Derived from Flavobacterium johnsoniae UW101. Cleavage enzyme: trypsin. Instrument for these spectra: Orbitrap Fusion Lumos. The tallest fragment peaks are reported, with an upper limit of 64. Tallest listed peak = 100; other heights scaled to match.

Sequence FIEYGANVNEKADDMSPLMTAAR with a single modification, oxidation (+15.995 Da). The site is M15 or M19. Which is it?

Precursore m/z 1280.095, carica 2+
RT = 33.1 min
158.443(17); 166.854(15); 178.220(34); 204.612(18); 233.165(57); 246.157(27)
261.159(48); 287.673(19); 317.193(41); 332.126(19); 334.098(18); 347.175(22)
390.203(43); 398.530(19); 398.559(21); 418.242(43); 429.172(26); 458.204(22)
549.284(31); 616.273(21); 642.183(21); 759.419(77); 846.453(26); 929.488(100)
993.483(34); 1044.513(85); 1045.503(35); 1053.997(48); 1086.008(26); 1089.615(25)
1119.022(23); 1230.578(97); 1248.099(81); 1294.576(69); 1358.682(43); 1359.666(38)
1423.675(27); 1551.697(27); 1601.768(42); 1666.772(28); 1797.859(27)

Compatible with y5 at 549.284, y7 at 759.419 and y8 at 846.453: M15. Not compatible: M19. The peptide is FIEYGANVNEKADDM(+15.99)SPLMTAAR, with the modification on M15.

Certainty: 99%
What each peak is: 246.16 (y2 +AR), 317.19 (y3 +A), 418.24 (y4 +T), 549.28 (y5 +M), 759.42 (y7 +PL), 846.45 (y8 +S), 993.48 (y9 +M(+15.99)), 1294.58 (y12 +ADD), 1551.70 (y14 +EK), 261.16 (b2 +FI), 390.20 (b3 +E), 929.49 (y9-CH4SO), 1044.51 (y10-CH4SO), 1230.58 (y12-CH4SO), 1358.68 (y13-CH4SO), 1601.77 (y15-CH4SO), 233.17 (a2), 1248.10 (precursor-CH4SO^2), 332.13 (M(+15.99)SP internal)